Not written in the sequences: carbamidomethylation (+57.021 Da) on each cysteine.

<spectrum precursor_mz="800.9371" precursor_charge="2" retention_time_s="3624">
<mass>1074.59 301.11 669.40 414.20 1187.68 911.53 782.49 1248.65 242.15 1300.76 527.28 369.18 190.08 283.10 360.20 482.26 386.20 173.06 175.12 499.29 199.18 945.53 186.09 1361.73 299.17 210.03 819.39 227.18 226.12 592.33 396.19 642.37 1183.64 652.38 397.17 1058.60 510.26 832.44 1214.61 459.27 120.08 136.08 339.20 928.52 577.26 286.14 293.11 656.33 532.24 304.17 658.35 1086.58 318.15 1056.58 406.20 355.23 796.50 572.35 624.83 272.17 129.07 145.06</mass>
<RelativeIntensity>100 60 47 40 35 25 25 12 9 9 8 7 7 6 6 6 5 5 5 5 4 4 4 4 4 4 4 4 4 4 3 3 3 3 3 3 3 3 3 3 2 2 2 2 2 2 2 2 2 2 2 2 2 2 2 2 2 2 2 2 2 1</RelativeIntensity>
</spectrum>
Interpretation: DGQLIYELPLVNAR, confident, 99%
Modifications: none | Formula: C72H117N19O22 | Error: -1.5 ppm | Backbone bonds with an ion: 11 of 13 | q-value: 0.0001 | From protein: WD repeat-containing protein slr1409 (slr1409, P73594) | Protein positions: 284-297 | Protein's organism: Synechocystis sp. | Neutral mass: 1599.860 Da | Residues whose order the peaks leave open: D1-G2, N12-A13
Peak assignments:
* 136.08 = immonium Y
* 145.06 = a2
* 173.06 = b2
* 175.12 = y1
* 186.09 = internal GQ
* 199.18 = internal LI-CO
* 227.18 = internal LI
* 242.15 = internal QL
* 283.10 = b3-H2O
* 293.11 = internal YE
* 299.17 = internal GQL
* 301.11 = b3
* 355.23 = internal QLI
* 360.20 = y3
* 386.20 = a4
* 396.19 = b4-H2O
* 397.17 = b4-NH3
* 406.20 = internal IYE
* 414.20 = b4
* 459.27 = y4
* 499.29 = a5
* 510.26 = b5-NH3
* 527.28 = b5
* 572.35 = y5
* 642.37 = y11-NH3²⁺
* 652.38 = y6-NH3
* 669.40 = y6
* 782.49 = y7
* 819.39 = b7
* 911.53 = y8
* 1056.58 = y9-H2O
* 1074.59 = y9
* 1187.68 = y10
* 1300.76 = y11

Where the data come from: The specimen is from Synechocystis sp. PCC 6803 substr. GT-I. Conditions of this sample: strain: PCC 6803 substrain GT-I; material: cells; medium: BG-11; setting: turbidostat photobioreactor, artificial day-night light regime, 7% CO2. Peptides were generated by digestion with trypsin. Instrument used: Q Exactive HF. Fragmentation used: HCD.